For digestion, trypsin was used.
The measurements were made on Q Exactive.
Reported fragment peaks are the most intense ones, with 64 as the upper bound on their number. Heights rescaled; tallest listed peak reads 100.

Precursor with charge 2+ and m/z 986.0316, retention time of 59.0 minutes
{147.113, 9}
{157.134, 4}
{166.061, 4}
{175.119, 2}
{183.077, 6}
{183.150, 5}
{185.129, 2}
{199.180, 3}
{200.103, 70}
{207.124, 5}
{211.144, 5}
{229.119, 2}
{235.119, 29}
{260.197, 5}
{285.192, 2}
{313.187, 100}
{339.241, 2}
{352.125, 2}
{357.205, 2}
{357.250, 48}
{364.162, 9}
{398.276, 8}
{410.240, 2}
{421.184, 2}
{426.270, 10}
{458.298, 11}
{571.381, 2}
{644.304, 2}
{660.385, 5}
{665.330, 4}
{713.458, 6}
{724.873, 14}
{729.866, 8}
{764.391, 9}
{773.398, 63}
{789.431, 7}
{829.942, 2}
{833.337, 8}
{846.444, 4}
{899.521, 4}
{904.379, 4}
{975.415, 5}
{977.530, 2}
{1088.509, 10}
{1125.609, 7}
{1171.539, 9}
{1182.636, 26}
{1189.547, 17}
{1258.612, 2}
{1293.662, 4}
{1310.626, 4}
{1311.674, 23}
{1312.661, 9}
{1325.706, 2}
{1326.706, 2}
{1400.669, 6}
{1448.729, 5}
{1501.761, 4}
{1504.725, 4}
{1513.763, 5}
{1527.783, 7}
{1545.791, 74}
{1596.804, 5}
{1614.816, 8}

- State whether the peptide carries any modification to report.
  No, none.

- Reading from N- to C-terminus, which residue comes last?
  Lysine, written K.

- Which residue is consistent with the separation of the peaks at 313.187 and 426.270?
  The interval measures 113.083 and matches leucine or isoleucine (L/I), residue mass 113.084.

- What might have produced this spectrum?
  AQLIPHEGPEADAALTPLK
How sure: secure

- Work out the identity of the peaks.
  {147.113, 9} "y1"
{157.134, 4} "internal-AL-28"
{166.061, 4} "unknown"
{175.119, 2} "unknown"
{183.077, 6} "b2-17"
{183.150, 5} "internal-IP-28"
{185.129, 2} "internal-AL"
{199.180, 3} "unknown"
{200.103, 70} "b2"
{207.124, 5} "internal-PH-28"
{211.144, 5} "internal-IP"
{229.119, 2} "unknown"
{235.119, 29} "internal-PH"
{260.197, 5} "y2"
{285.192, 2} "a3"
{313.187, 100} "b3"
{339.241, 2} "y3-18"
{352.125, 2} "unknown"
{357.205, 2} "unknown"
{357.250, 48} "y3"
{364.162, 9} "internal-PHE"
{398.276, 8} "a4"
{410.240, 2} "unknown"
{421.184, 2} "internal-PHEG"
{426.270, 10} "b4"
{458.298, 11} "y4"
{571.381, 2} "y5"
{644.304, 2} "unknown"
{660.385, 5} "b6"
{665.330, 4} "b13^2+"
{713.458, 6} "y7"
{724.873, 14} "y14^2+"
{729.866, 8} "unknown"
{764.391, 9} "y15-18^2+"
{773.398, 63} "y15^2+"
{789.431, 7} "b7"
{829.942, 2} "y16^2+"
{833.337, 8} "unknown"
{846.444, 4} "b8"
{899.521, 4} "y9"
{904.379, 4} "unknown"
{975.415, 5} "unknown"
{977.530, 2} "unknown"
{1088.509, 10} "unknown"
{1125.609, 7} "y11"
{1171.539, 9} "unknown"
{1182.636, 26} "y12"
{1189.547, 17} "unknown"
{1258.612, 2} "b12"
{1293.662, 4} "y13-18"
{1310.626, 4} "unknown"
{1311.674, 23} "y13"
{1312.661, 9} "unknown"
{1325.706, 2} "unknown"
{1326.706, 2} "unknown"
{1400.669, 6} "b14"
{1448.729, 5} "y14"
{1501.761, 4} "unknown"
{1504.725, 4} "unknown"
{1513.763, 5} "b15"
{1527.783, 7} "y15-18"
{1545.791, 74} "y15"
{1596.804, 5} "b16-18"
{1614.816, 8} "b16"

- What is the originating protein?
  Methyltransferase, RsmB/NOP family (MXAN_2578, Q1D976), residues 327 to 345.

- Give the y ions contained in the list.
  y1, y2, y3, y4, y5, y7, y9, y11, y12, y13, y14, y15 and y16.

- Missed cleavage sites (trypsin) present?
  No, none.

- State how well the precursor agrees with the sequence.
  The calculated m/z equals 986.0309; accordingly, the error equals +0.7 ppm.